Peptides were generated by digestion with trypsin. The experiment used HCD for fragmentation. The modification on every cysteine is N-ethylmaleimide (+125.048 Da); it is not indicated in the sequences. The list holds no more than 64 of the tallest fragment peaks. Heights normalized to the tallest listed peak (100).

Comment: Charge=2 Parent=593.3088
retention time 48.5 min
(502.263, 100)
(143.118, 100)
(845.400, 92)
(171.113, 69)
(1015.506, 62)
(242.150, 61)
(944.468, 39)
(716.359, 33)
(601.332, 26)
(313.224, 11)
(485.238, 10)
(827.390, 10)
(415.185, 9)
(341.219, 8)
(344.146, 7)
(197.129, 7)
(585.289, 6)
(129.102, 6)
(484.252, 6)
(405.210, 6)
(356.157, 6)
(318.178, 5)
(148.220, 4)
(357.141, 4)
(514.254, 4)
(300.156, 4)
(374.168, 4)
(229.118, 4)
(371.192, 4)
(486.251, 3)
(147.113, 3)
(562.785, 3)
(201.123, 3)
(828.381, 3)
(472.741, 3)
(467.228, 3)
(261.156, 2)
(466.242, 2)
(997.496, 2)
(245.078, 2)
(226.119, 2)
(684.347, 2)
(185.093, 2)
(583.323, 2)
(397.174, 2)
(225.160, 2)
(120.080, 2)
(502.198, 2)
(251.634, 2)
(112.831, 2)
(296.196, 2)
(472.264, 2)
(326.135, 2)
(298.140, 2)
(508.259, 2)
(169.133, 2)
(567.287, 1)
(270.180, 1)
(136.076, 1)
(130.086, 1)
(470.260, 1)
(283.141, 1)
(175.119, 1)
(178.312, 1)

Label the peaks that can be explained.
| m/z | ion |
|---|---|
| 147.113 | y1 +K |
| 261.156 | y2 +N |
| 318.178 | y3 +G |
| 405.210 | y4 +S |
| 502.263 | y5 +P |
| 601.332 | y6 +V |
| 716.359 | y7 +D |
| 845.400 | y8 +E |
| 944.468 | y9 +V |
| 472.741 | y9++ |
| 1015.506 | y10 +A |
| 508.259 | y10++ |
| 171.113 | b2 +AV |
| 242.150 | b3 +A |
| 341.219 | b4 +V |
| 470.260 | b5 +E |
| 585.289 | b6 +D |
| 129.102 | y1-H2O |
| 130.086 | y1-NH3 |
| 484.252 | y5-H2O |
| 485.238 | y5-NH3 |
| 583.323 | y6-H2O |
| 827.390 | y8-H2O |
| 828.381 | y8-NH3 |
| 997.496 | y10-H2O |
| 143.118 | a2 |
| 313.224 | a4 |
| 169.133 | int(VP-CO) |
| 185.093 | int(PS) |
| 197.129 | int(VP) |
| 201.123 | int(VE-CO) |
| 229.118 | int(VE) |
| 245.078 | int(ED) |
| 270.180 | int(VAV) |
| 300.156 | int(AVE) |
| 326.135 | int(VED-H2O) |
| 344.146 | int(VED) |
| 356.157 | int(PSGN) |
| 415.185 | int(AVED) |

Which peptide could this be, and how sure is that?
1) AVAVEDVPSGNK - high

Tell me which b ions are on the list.
b2, b3, b4, b5 and b6.

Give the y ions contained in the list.
y1, y2, y3, y4, y5, y6, y7, y8, y9 and y10.

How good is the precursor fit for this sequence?
The expected m/z is 593.3091, making the error -0.6 ppm.